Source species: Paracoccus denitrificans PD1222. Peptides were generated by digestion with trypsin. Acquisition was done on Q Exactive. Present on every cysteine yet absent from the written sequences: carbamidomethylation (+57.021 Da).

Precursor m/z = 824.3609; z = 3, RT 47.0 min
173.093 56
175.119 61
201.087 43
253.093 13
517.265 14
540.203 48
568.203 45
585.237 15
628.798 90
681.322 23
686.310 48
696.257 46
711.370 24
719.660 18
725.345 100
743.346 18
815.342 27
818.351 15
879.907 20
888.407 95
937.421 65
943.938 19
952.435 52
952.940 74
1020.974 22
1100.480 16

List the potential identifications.
1. AEDDHQQYLDRYPDGYCGLR, 99%

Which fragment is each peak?
175.119: y1 +R; 725.345: y6; 937.421: y8 +PD; 628.798: y10++ +RY; 888.407: y14++; 952.435: y15++ +Q; 1020.974: y16++ +H; 201.087: b2 +AE; 568.203: b5 +DDH; 696.257: b6 +Q; 1100.480: b9 +QYL; 686.310: b11++ +DR; 879.907: y14-NH3++; 943.938: y15-NH3++; 173.093: a2; 540.203: a5; 818.351: precursor-H2O+++; 253.093: DH internal; 952.940: y15++ iso1

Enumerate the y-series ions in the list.
y1, y6, y8, y10, y14, y15 and y16.

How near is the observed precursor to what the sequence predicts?
m/z (calc) = 824.3609; error = 0.0 ppm.

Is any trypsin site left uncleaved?
1, namely after R11.